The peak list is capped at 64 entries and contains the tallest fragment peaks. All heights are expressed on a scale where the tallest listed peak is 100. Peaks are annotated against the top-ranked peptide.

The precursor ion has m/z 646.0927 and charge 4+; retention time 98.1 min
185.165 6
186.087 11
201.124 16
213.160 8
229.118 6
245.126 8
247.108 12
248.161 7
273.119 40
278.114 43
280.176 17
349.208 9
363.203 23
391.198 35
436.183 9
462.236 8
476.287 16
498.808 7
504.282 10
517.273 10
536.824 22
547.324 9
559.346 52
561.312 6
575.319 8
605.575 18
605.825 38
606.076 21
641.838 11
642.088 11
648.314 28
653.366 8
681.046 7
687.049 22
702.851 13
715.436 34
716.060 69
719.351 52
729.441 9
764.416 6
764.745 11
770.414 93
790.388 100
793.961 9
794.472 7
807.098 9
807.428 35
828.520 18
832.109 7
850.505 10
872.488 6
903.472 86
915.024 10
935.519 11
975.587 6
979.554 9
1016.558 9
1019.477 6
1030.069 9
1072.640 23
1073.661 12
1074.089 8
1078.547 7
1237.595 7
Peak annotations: 248.161 = y2 +TK | 349.208 = y3 +T | 559.346 = y5 +PI | 280.176 = y5^2 | 715.436 = y7 +GV | 828.520 = y8 +L | 975.587 = y9 +F | 1072.640 = y10 +P | 536.824 = y10^2 | 729.441 = y13^2 +KEK | 793.961 = y14^2 +E | 850.505 = y15^2 +L | 915.024 = y16^2 +E | 979.554 = y17^2 +E | 653.366 = y17^3 | 1030.069 = y18^2 +T | 687.049 = y18^3 | 716.060 = y19^3 +S | 770.414 = y20^3 +Y | 832.109 = y22^3 +GQ | 273.119 = b3 +SGQ | 436.183 = b4 +Y | 245.126 = a3 | 641.838 = prec-NH3^4 | 186.087 = internal GQ | 642.088 = prec-NH3^4 iso1
Suggested sequence: SGQYSTEELEKEKPFLGVPITTK
Estimated confidence: 0.99
Molecular formula: C116H185N27O39; Calculated monoisotopic mass: 2580.3323 Da; Mass error: +3.6 ppm; Cleavages seen: 16 of 22; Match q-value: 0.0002; Taxon: Drosophila melanogaster

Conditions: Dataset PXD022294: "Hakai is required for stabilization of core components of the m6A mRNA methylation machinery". Sample species: Drosophila melanogaster. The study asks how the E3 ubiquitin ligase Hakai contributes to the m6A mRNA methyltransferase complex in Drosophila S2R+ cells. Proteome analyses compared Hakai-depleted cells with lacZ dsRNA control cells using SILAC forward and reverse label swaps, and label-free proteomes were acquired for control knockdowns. Sample details: strain: S2R+; material: cells; silac mix: Hakai knockdown (heavy) vs lacZ control knockdown (light), forward. Protease: trypsin. Measured on Q Exactive Plus (HCD).